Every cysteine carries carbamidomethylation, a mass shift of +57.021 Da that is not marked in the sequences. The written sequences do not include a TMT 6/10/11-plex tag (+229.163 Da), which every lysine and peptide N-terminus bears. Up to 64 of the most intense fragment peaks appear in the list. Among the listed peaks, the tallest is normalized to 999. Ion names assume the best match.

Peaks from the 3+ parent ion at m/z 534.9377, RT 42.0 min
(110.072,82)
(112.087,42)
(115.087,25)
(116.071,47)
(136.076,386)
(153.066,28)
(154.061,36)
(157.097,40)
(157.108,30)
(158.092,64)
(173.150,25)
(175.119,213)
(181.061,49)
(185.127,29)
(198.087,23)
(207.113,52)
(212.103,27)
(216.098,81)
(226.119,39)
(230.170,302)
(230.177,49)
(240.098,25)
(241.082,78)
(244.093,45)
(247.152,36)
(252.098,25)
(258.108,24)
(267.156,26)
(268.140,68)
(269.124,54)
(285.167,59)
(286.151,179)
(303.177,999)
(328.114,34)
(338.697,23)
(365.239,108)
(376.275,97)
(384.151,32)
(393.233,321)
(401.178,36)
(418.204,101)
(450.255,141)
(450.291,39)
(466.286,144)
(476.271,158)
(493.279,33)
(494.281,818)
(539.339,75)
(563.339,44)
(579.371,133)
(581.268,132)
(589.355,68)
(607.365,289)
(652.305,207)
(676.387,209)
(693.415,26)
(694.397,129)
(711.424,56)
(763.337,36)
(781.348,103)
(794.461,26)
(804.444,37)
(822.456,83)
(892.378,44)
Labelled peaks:
y(1)	175.119
y(2)	303.177
y(3)	418.204
y(4)	581.268
y(5)	652.305
y(6)	781.348
b(1)	393.233
b(2)	494.281
b(3)	607.365
b(4)	694.397
b(5)	822.456
y(1)-H2O	157.108
y(1)-NH3	158.092
y(2)-H2O	285.167
y(2)-NH3	286.151
y(3)-NH3	401.178
y(6)-H2O	763.337
y(7)-NH3	892.378
b(2)-H2O	476.271
b(3)-H2O	589.355
b(4)-H2O	676.387
b(5)-H2O	804.444
a(1)	365.239
a(2)	466.286
a(3)	579.371
a(5)	794.461
internal SQ-H2O	198.087
internal SQ	216.098
internal QE-H2O	240.098
internal DQ	244.093
internal QE	258.108
imm. R-NH3	112.087
imm. Y	136.076
intact tag	230.170
Hits:
* YTISQEAYDQR: secure, 99%
Formula: C67[13C]4H108N17[15N]O24; Theoretical neutral mass: 1601.7888 Da; Backbone bonds with an ion: 10 of 10; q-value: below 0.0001; From protein: Tubulin-folding cofactor B (TBCB, Q99426); Residues: 107-117; Order taken from the database: none

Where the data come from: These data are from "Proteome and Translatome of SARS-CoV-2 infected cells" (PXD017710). Derived from Homo sapiens. The sample: run type: fraction series; material: cells; fraction: 2. The proteins underwent trypsin digestion. The peptide ions were fragmented by HCD; the mass spectrometer was Q Exactive HF.